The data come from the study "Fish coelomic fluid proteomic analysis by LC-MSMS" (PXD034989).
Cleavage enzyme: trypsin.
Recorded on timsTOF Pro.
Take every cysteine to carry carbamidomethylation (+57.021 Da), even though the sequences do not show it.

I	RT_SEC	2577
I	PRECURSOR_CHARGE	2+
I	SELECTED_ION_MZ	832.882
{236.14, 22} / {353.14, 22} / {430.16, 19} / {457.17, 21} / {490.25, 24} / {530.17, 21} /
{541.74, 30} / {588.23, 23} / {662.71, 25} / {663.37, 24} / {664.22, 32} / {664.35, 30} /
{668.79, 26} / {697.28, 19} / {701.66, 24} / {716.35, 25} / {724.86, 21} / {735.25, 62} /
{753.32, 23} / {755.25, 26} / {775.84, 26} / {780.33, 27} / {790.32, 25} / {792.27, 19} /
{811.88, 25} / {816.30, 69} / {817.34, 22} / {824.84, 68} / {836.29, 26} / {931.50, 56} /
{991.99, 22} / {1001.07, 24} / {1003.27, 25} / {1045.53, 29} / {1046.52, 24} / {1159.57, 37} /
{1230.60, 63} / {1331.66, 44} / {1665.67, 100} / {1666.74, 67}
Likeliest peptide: M(ox)DATANDVPAPYEVR
Match confidence: fairly confident
Calculated mass: 1663.7512 Da | Cleavages seen: 5 of 14 | Protein: Protein disulfide-isomerase (LOC113043347, A0A6P6JDW2) | Protein positions: 424-438 | Order taken from the database: M1-A3, V8-R15
What each peak is: 1230.60: y11, 735.25: b7, 1331.66: y12, 1159.57: y10, 1045.53: y9